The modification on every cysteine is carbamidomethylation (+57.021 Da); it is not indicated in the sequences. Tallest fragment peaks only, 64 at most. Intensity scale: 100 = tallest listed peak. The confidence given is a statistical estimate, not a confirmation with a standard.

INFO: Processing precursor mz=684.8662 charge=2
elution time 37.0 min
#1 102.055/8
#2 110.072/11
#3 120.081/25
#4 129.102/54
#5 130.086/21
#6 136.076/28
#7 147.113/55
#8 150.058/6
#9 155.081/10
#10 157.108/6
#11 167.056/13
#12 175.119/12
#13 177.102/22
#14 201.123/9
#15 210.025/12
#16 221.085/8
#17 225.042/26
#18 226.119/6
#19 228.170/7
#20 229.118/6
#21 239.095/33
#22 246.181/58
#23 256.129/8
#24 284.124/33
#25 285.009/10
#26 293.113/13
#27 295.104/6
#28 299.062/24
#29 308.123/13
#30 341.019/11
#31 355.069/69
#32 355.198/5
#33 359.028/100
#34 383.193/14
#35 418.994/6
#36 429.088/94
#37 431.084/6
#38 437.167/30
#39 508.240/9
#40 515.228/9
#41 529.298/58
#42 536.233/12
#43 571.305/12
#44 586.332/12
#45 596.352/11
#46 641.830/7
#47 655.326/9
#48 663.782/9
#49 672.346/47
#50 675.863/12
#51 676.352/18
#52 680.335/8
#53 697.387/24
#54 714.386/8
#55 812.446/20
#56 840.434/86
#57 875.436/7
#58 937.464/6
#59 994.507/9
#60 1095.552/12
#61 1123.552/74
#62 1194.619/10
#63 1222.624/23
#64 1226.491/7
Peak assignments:
147.113 → y1 +K
246.181 → y2 +V
529.298 → y5 +PGE
697.387 → y7 +PA
672.346 → b5
840.434 → b7 +PA
994.507 → b9 +PG
1123.552 → b10 +E
1222.624 → b11 +V
129.102 → y1-18
130.086 → y1-17
228.170 → y2-18
1095.552 → y10-18
1194.619 → y11-18
812.446 → a7
675.863 → p-18^2
676.352 → p-17^2
226.119 → internal-APG
284.124 → internal-PGE
383.193 → internal-PGEV
102.055 → imm. E
Interpretation: RVTWEPAPGEVK - 0.85
Formula: C62H97N17O18
Matched intensity: 46%
Protein: Collagen alpha-1(XII) chain (COL12A1, Q99715)
Location: 1104-1115
Taxon: Homo sapiens
Specificity: one end was not made by the enzyme
Stretches of unproven order: R1-E5, P6-A7, P8-G9

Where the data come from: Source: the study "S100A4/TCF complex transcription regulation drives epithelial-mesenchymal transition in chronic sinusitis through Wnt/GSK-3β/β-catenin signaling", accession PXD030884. Species sampled: Homo sapiens. Sample conditions: material: nasal mucosa tissue; clinical group: chronic rhinosinusitis. The protease here was trypsin. The mass spectrometer used was Q Exactive HF, with HCD as the fragmentation method.